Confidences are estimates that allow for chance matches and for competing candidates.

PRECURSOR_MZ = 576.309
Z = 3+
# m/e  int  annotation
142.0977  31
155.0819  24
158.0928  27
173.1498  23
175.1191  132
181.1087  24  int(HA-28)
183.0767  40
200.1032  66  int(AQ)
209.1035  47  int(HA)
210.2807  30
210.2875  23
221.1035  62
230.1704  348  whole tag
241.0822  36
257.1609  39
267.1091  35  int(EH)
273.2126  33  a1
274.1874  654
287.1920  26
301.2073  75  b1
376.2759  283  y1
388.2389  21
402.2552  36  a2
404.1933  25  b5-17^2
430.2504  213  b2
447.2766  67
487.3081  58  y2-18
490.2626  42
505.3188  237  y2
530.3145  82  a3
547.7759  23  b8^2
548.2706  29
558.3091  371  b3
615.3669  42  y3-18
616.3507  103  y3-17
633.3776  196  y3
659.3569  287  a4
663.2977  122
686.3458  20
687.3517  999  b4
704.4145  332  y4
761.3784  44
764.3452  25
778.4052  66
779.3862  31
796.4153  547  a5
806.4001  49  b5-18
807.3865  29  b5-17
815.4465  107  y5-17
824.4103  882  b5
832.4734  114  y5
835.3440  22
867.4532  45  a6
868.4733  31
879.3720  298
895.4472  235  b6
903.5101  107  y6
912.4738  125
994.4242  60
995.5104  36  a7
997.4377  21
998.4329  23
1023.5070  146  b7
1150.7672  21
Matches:
  [TMT6plex]-AEQEHAQAQEK[TMT6plex]	confident, 99%
Mods: a TMT 6/10/11-plex tag on the N-terminus and a TMT 6/10/11-plex tag on K11; Elemental formula: C67[13C]8H121N19[15N]2O25; Calculated mass: 1725.9052 Da; Cleavages seen: 10 of 10; Neutral mass: 1725.905 Da

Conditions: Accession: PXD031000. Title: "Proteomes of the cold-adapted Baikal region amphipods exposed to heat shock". Experimental condition: organism: Eulimnogammarus verrucosus; material: whole body; mixed conditions: heat shock (24.6 °C, 24 h), control 6 °C before and after exposition, pooled reference. Digestion protease: trypsin. Mass spectrometer used: Q Exactive. Peaks come from MaxQuant's processed lists, in which most multiply charged fragments are given as 1+.